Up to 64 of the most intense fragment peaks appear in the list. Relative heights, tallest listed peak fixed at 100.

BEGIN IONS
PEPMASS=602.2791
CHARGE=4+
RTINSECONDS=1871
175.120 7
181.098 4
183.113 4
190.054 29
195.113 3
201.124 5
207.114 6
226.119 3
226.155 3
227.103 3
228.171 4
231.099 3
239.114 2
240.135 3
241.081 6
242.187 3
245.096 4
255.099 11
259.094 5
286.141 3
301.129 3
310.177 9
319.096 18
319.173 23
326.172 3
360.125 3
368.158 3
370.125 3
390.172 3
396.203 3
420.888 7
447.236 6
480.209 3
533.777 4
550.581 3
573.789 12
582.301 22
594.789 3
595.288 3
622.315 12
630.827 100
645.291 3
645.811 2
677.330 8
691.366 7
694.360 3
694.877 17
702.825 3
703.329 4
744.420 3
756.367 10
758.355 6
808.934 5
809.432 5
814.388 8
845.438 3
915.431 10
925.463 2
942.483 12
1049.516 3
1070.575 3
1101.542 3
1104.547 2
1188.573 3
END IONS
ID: LKEEEEPM[Oxidation]DTSSVTHTEHYK
Confidence: highly likely, 90%
Molecular formula: C101H156N26O40S; Monoisotopic mass: 2405.0693 Da; Intensity explained: 14%; Backbone bonds with an ion: 10 of 19; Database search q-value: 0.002; Source protein: Heterogeneous nuclear ribonucleoprotein R (HNRNPR, O43390); Residues whose order the peaks leave open: L1-K2, P7-M8, D9-T10, S12-V13, T16-E17, Y19-K20
Interpreted peaks: {"b2": 242.187, "y2": 310.177, "y3": 447.236, "y10²⁺": 594.789, "y10²⁺ isotope": 595.288, "y5": 677.330, "y12²⁺": 702.825, "y12²⁺ isotope": 703.329, "b6": 758.355, "y6": 814.388, "y7": 915.431, "y9": 1101.542, "y10": 1188.573}

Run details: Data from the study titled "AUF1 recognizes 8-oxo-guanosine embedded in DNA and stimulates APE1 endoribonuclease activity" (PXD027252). The analysed material came from Homo sapiens. Digestion was done with trypsin. How were the spectra acquired? On Q Exactive, using HCD.